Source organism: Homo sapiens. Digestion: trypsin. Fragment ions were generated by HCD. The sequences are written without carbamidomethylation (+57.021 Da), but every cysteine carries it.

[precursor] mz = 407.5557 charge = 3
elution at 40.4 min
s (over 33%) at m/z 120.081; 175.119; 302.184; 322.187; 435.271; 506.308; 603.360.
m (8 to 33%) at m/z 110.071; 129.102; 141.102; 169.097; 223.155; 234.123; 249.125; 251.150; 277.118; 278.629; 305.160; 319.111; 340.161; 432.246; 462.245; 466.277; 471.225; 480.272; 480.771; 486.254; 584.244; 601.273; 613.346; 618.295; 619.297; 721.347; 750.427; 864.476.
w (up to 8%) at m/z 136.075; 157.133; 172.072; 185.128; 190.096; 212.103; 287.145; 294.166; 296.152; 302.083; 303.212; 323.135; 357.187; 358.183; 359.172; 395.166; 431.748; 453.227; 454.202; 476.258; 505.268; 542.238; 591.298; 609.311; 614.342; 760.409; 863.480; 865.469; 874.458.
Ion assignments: 175.119 y1 +R | 322.187 y2 +F | 435.271 y3 +I | 506.308 y4 +A | 603.360 y5 +P | 302.184 y5(2+) | 750.427 y6 +F | 864.476 y7 +N | 172.072 b2 +NG | 357.187 b4 +GK | 471.225 b5 +N | 618.295 b6 +F | 358.183 b7(2+) +P | 305.160 y2-NH3 | 340.161 b4-NH3 | 454.202 b5-NH3 | 601.273 b6-NH3 | 141.102 PA-CO internal | 157.133 AI-CO internal | 169.097 PA internal | 185.128 AI internal | 359.172 NFP internal | 120.081 imm F
Proposed sequence: NGGKNFPAIFR
Probability correct: 99%
Runners-up: none
PTMs: none
Molecular formula: C56H85N17O14
Theoretical neutral mass: 1219.6462 Da
Error: -0.8 ppm
Taxon: Homo sapiens
Precursor neutral mass: 1219.645 Da
Residues whose order the peaks leave open: N1-G2, G3-K4